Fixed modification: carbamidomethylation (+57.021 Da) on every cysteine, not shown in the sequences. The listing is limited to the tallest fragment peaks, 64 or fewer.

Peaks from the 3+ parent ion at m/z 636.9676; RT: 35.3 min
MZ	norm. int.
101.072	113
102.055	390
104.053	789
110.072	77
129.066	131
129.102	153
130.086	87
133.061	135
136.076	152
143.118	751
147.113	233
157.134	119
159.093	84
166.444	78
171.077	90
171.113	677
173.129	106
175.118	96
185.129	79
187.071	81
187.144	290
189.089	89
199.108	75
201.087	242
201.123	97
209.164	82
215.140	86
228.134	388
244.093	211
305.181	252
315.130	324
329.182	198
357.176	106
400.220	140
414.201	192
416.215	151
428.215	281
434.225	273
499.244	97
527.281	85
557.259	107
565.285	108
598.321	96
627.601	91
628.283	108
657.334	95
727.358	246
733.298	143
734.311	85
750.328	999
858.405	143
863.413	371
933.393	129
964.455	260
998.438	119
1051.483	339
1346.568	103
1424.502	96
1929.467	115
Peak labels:
101.072,int(AG-28)
102.055,immonium E
104.053,immonium M
129.066,int(AG)
129.102,y1-18
130.086,y1-17
143.118,a2
147.113,y1
157.134,int(IA-28)
171.077,int(ST-18)
171.113,b2
185.129,int(IA)
187.071,int(AD)
187.144,int(TL-28)
189.089,int(ST)
201.087,int(AE)
215.140,int(TL)
228.134,b3
244.093,int(GAD)
305.181,y3
315.130,int(AGAD)
329.182,int(TLN)
357.176,int(GADI)
414.201,b5
416.215,y4-18
434.225,y4
527.281,b6
598.321,b7
727.358,b8
733.298,y7-17
750.328,y7
858.405,b9
863.413,y8
964.455,y9
1051.483,y10
Plausible peptides: {"VAGADIAEMSTLNSDEGTK": "99%"}
Modified residues: none; Chemical formula: C77H129N21O33S; Precursor error: +1.4 ppm; Share of listed intensity explained: 78%; Peptide ends: one end was not made by the enzyme; Residues the ladder does not order: V1-A2, A4-D5, N13-D15, G17-T18

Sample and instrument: Proteolysis: trypsin. Mass spectrometer Q Exactive HF, fragmentation HCD.